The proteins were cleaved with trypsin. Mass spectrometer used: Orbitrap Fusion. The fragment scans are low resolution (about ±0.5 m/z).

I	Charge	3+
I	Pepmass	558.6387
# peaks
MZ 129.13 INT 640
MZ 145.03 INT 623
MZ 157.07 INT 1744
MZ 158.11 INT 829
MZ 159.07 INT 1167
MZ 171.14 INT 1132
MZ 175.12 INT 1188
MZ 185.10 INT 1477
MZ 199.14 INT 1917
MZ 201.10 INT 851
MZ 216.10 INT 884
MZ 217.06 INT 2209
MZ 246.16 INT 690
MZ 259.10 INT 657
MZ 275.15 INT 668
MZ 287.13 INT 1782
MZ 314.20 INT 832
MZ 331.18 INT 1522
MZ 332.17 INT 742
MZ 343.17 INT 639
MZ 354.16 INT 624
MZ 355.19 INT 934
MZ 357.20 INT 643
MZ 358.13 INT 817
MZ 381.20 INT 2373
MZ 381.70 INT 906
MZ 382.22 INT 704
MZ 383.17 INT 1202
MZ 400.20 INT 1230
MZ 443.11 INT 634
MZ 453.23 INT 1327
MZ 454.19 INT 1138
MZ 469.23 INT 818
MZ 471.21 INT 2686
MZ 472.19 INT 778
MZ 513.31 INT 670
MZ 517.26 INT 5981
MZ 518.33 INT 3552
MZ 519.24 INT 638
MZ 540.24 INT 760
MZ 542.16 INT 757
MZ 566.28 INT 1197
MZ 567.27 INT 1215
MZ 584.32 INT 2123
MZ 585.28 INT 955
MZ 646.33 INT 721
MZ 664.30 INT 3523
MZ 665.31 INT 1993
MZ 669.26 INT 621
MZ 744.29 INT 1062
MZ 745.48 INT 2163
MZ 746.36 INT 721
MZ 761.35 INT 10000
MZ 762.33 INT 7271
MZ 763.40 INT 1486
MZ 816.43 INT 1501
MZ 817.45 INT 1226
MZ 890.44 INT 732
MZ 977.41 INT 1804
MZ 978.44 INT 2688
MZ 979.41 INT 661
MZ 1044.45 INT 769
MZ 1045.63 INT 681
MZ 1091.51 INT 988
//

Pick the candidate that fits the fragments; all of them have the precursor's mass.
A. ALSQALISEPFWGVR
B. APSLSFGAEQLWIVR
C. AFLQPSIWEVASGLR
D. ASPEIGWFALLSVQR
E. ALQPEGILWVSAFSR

Answer: A

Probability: 0.99
Peak assignments:
a2 or y1-H2O: 157.07
imm. W: 159.07
y1: 175.12
b2: 185.10
y4++: 259.10
y3-NH3: 314.20
y3: 331.18
y6++: 381.20
b4-NH3: 383.17
b4: 400.20
b5-H2O: 453.23
b5: 471.21
b5 iso1: 472.19
y4: 517.26
b6-H2O: 566.28
b6-NH3: 567.27
b6: 584.32
b6 iso1: 585.28
y5-H2O: 646.33
y5: 664.30
y5 iso1: 665.31
y13++: 745.48
y6: 761.35
y7: 890.44
y8: 977.41